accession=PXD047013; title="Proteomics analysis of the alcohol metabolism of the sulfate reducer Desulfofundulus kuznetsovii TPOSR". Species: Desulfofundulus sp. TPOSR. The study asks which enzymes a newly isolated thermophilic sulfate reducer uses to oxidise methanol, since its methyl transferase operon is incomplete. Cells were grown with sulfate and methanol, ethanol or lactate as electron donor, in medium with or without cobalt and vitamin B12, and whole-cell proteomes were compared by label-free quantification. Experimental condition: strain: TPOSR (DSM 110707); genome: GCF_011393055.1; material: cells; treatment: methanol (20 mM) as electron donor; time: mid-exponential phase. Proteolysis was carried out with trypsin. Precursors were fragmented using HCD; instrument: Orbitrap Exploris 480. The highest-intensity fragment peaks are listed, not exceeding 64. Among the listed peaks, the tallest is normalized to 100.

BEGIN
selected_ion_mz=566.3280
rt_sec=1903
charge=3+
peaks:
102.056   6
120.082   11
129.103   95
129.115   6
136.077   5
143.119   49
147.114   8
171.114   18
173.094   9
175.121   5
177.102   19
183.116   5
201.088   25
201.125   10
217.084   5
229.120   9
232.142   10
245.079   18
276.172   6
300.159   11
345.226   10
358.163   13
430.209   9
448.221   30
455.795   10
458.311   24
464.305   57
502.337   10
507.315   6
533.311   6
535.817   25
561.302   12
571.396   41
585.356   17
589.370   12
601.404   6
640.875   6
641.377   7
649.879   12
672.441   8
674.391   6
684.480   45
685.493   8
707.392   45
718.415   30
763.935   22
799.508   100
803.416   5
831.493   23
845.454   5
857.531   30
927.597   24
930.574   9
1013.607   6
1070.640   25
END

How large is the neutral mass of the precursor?
1695.962 Da. Working: subtract the proton mass 1.00728 from the m/z, then multiply by 3.

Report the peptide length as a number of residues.
17 amino acid residues.

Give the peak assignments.
147.114: y1 +K, 502.337: y4 +NKL, 601.404: y5 +V, 672.441: y6 +A, 857.531: y8 +GQ, 1013.607: y10 +GV, 507.315: y10^2+, 1070.640: y11 +G, 535.817: y11^2+, 585.356: y12^2+ +V, 649.879: y13^2+ +E, 707.392: y14^2+ +D, 763.935: y15^2+ +I, 171.114: b2 +GL, 129.103: y1-H2O, 640.875: y13-H2O^2+, 641.377: y13-NH3^2+, 143.119: a2, 358.163: internal IDE, 102.056: imm. E

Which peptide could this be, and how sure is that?
GLIDEVGGVGQAVNKLK
Match confidence: 99%

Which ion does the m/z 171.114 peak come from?
The m/z 171.114 peak is b2, meaning the first 2 residues (GL), charge 1+.

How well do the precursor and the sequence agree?
Error in ppm: +6.0 (calculated m/z 566.3246).

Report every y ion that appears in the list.
y1, y4, y5, y6, y8, y10, y11, y12, y13, y14 and y15.

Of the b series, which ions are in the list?
b2.